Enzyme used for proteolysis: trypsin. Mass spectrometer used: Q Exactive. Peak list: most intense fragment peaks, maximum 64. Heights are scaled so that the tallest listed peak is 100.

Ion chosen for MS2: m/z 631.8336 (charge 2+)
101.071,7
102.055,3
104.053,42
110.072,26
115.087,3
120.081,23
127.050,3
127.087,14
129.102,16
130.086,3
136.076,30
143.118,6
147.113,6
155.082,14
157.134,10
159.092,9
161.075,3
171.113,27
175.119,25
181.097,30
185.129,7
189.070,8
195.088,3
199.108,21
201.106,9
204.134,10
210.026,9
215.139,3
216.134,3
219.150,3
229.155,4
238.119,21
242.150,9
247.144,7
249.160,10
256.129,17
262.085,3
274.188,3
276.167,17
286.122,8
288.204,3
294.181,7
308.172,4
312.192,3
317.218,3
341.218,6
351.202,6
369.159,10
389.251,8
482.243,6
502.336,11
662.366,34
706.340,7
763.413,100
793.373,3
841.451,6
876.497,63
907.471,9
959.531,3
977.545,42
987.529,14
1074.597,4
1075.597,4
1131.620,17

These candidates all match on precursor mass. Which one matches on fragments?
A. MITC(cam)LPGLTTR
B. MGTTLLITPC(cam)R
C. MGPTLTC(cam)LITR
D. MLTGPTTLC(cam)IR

C, peptide MGPTLTC(cam)LITR. Matched b and y ions by option: 3 for A, 4 for B, 12 for C and 5 for D.

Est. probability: 99%
Peak assignments:
175.119  y1
276.167  y2
389.251  y3
502.336  y4
662.366  y5
763.413  y6
876.497  y7
977.545  y8
1074.597  y9
1131.620  y10
189.070  b2
286.122  b3
959.531  y8-H2O
369.159  b4-H2O
482.243  b5-H2O
161.075  a2
127.087  internal GP-CO
155.082  internal GP
171.113  internal PT-CO
181.097  internal PT-H2O
199.108  internal PT
215.139  internal TL
238.119  internal GPT-H2O
256.129  internal GPT
262.085  internal TC(cam)
294.181  internal PTL-H2O
312.192  internal PTL
104.053  M immonium
1075.597  y9 M+1